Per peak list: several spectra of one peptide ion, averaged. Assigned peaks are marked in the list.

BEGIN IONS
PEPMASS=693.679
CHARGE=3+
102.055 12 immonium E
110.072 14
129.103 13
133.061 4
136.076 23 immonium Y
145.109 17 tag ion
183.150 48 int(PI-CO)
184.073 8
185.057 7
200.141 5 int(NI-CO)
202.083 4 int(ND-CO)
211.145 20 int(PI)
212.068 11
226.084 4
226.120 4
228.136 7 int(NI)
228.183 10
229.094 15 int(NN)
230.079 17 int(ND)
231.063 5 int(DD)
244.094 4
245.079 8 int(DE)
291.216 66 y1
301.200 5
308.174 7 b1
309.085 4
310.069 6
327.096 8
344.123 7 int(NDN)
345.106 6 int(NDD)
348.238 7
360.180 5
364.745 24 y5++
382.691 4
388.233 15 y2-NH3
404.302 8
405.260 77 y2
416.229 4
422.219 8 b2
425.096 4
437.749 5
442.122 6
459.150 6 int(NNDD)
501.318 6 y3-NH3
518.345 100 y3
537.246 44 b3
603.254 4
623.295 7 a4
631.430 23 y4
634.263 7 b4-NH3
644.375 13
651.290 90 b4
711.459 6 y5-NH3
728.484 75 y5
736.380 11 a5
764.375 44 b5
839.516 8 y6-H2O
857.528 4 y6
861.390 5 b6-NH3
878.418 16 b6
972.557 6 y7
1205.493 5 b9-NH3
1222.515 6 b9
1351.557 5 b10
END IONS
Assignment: [iTRAQ4plex]-YNDNINNDDEPILNK[iTRAQ4plex] [0.99]
Mods: an iTRAQ 4-plex tag on the N-terminus and an iTRAQ 4-plex tag on K15
Monoisotopic mass: 2078.0160 Da
Intensity explained: 84%
Bond coverage: 13 of 14
Residues the ladder does not order: N7-D8

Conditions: Sample origin: Plasmodium falciparum. Precursor fragmentation: HCD.